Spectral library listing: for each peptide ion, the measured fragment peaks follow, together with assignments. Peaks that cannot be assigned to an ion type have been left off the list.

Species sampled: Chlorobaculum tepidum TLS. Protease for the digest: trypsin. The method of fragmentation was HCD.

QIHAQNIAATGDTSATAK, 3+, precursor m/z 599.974
200.139	7	y2-H2O
209.103	5	int. HA
218.150	7	y2
274.103	9	int. TGD
319.197	23	y3
337.672	17	b6-H2O^2+
338.165	11	b6-NH3^2+
346.677	24	b6^2+
361.198	7	b3-H2O
362.182	6	b3-NH3
379.210	5	b3
390.235	11	y4
394.707	16	b7-NH3^2+
403.219	24	b7^2+
426.209	6	y9^2+
429.731	5	b8-H2O^2+
432.235	6	b4-H2O
433.220	5	b4-NH3
438.738	8	b8^2+
450.247	7	b4
451.205	6	int. HAQN
452.723	9	y10-H2O^2+
477.268	13	y5
561.280	11	b5-NH3
664.353	6	a6
674.339	13	b6-H2O
675.321	33	b6-NH3
692.348	100	b6
750.363	75	y8
787.423	6	b7-H2O
788.406	16	b7-NH3
805.432	26	b7
833.397	8	y9-H2O
851.411	62	y9
858.454	5	b8-H2O
859.442	7	b8-NH3
876.468	19	b8
904.436	24	y10-H2O
922.446	72	y10
947.506	13	b9
975.475	20	y11-H2O
993.485	45	y11
Conf.: 0.99

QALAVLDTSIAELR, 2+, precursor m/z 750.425
182.092	11	b2-H2O
183.076	4	b2-NH3
185.128	7	int. AL
200.103	21	b2
201.124	9	int. SI
256.165	7	int. ALA
271.177	5	y2-NH3
284.196	5	int. LAV
288.203	11	y2
295.177	11	b3-H2O
296.160	28	b3-NH3
313.187	35	b3
366.214	18	b4-H2O
367.198	27	b4-NH3
384.225	13	b4
417.244	6	y3
465.281	4	b5-H2O
466.267	8	b5-NH3
488.282	4	y4
688.400	10	y6
741.419	24	precursor-H2O^2+
789.446	43	y7
886.459	6	y8-H2O
904.473	57	y8
999.544	6	y9-H2O
1017.557	100	y9
1116.626	58	y10
1187.663	46	y11
1300.748	30	y12
Conf.: 0.99

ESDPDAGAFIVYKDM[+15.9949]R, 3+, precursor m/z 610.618
199.071	35	b2-H2O
258.156	80	y2-CH4SO
314.098	26	b3-H2O
322.154	100	y2
500.251	32	y13^3+
500.586	33	y13^3+ M+1
544.281	35	y8^2+
608.312	29	y10^2+
608.815	37	y10^2+ M+1
643.833	43	y11^2+
644.334	53	y11^2+ M+1
664.340	47	y5-CH4SO
701.347	32	y12^2+
701.850	45	y12^2+ M+1
717.872	58	y13-CH4SO^2+
728.339	78	y5
749.870	52	y13^2+
763.411	69	y6-CH4SO
827.408	74	y6
876.494	42	y7-CH4SO
940.493	26	y7
1087.567	27	y8
Conf.: 0.99